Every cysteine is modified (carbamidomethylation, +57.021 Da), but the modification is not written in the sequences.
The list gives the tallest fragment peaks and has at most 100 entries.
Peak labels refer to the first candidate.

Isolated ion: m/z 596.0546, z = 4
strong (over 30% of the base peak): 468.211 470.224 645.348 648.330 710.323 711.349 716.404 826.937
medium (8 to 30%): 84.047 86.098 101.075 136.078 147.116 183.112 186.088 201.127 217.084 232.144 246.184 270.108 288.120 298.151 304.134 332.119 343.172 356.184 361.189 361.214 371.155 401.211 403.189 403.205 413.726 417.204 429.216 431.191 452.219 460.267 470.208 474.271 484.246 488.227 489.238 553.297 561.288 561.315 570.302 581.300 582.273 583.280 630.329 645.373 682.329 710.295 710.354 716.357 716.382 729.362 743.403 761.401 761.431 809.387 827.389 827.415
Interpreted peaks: y1 +K 147.116, y2 +V 246.184, y3 +D 361.214, y6 +GQV 645.348, y7 +A 716.404, y16(2+) 826.937, b3 +ATD 288.120, b4 +L 401.211, b5 +S 488.227, y8-17 827.415, y8-18(2+) 413.726, b3-18 270.108, b5-18 470.224, internal-TDLS 417.204, internal-PPSAD 468.211, internal-PSADL 484.246, internal-PPSADL 581.300, imm(L/I) 86.098
Potential peptides:
* ATDLSIQPPSADLEVQAGQVDVK 90%
Mods: none
Chemical formula: C102H169N27O38
Error: -9.6 ppm
Intensity explained: 35%
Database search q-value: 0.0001
Source protein: Protein AHNAK2 (AHNAK2, Q8IVF2)
Taxon: Homo sapiens
Order not fixed by the main ion series: A1-D3, I6-Q7, P8-Q16, G18-V20

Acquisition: The sample derives from Homo sapiens. Deep one-shot shotgun proteome profiling of an adult human dermal fibroblast cell line using a two-meter monolithic silica C18 capillary column without prefractionation. Triplicate measurements were merged to build a customised protein database for a project on iPS cells. The digesting enzyme was trypsin. Tandem mass spectra were obtained on TripleTOF 5600.